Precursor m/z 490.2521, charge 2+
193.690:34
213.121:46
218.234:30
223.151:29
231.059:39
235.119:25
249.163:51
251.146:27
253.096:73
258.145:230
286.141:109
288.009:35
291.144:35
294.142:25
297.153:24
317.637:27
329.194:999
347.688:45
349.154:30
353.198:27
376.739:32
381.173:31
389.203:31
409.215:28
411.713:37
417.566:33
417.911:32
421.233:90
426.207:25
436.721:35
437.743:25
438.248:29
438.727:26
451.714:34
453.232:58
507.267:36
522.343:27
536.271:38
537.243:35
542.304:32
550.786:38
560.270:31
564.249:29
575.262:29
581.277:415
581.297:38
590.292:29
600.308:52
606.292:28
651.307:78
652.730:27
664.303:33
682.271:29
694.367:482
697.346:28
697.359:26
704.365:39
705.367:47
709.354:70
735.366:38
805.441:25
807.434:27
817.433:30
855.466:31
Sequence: [Carbamidomethyl]-DIIHDPGR
Confidence: low
Lower-ranked matches: D[Carbamidomethyl]IIHDPGR (very low)
Precursor neutral mass: 978.490 Da
Fragment annotation (best match):
y3+: 329.194
y6+: 694.367
y5+: 581.277
a2+: 258.145
b2+: 286.141
b5+: 651.307
y6++: 347.688
y5++: 291.144
y5-NH3+: 564.249
y7+: 807.434
y4-H2O+: 426.207

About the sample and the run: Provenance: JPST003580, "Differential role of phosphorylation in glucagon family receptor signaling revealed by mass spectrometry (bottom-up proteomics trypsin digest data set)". Taxonomy: Homo sapiens. Sample details: strain: FreeStyle 293-F; material: cells; treatment: glucagon (1-29); dose: 1 µM; time: 10 min. The digesting enzyme was trypsin.